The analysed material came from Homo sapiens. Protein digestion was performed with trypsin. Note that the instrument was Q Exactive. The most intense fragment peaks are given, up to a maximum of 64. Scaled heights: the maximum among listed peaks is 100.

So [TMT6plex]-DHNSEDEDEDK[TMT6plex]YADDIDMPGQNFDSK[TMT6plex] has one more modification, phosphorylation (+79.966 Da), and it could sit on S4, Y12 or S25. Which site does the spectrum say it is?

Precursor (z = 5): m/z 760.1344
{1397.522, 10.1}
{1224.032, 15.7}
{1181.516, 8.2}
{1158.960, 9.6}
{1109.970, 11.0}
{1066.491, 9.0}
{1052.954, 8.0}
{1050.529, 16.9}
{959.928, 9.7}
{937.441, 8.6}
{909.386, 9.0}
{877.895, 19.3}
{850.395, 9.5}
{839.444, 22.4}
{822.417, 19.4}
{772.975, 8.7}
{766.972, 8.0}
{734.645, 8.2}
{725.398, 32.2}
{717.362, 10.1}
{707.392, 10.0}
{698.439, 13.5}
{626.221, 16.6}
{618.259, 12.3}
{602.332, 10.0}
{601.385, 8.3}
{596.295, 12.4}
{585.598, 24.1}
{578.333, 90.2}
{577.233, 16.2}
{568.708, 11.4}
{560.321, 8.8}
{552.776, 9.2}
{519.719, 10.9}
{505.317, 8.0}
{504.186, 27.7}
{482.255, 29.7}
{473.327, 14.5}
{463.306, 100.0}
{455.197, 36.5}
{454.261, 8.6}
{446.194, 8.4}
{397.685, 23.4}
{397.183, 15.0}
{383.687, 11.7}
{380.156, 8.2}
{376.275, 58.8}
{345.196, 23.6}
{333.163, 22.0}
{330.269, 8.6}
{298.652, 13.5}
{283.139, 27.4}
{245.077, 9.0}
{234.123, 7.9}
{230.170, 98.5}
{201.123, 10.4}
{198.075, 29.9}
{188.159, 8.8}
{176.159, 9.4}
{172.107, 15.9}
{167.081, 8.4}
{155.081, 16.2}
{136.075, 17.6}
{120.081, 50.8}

Answer: S4 ([TMT6plex]-DHNS[Phospho]EDEDEDK[TMT6plex]YADDIDMPGQNFDSK[TMT6plex]). Ion evidence (b6++ at 504.186, b11+++ at 618.259 and b8++ at 626.221) fits S4, not Y12. S4 accounts for y2 at 463.306, y3 at 578.333 and y4 at 725.398, which S25 cannot do.

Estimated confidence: firm, 99%
Labelled peaks: imm. F = 120.081 | imm. Y = 136.075 | internal PG = 155.081 | tag ion = 230.170 | internal ED = 245.077 | internal PGQ = 283.139 | b3++ = 298.652 | b4-H3PO4++ = 333.163 | b1 = 345.196 | y1 = 376.275 | internal PGQN = 397.183 | b5-H3PO4++ = 397.685 | a2 = 454.261 | b6-H3PO4++ = 455.197 | y2 = 463.306 | b2 = 482.255 | b6++ = 504.186 | b7-H3PO4++ = 519.719 | y8-NH3++ = 552.776 | y3-H2O = 560.321 | b7++ = 568.708 | b8-H3PO4++ = 577.233 | y3 = 578.333 | b3 = 596.295 | internal EDK[TMT6plex] = 602.332 | b11+++ = 618.259 | b8++ = 626.221 | y4-H2O = 707.392 | internal DEDK[TMT6plex] = 717.362 | y4 = 725.398 | b15+++ = 772.975 | y5-NH3 = 822.417 | y5 = 839.444 | b11-H3PO4++ = 877.895 | b6-H3PO4 = 909.386 | b15-H3PO4++ = 1109.970 | b15++ = 1158.960 | b17-H3PO4++ = 1224.032 | b10-H3PO4 = 1397.522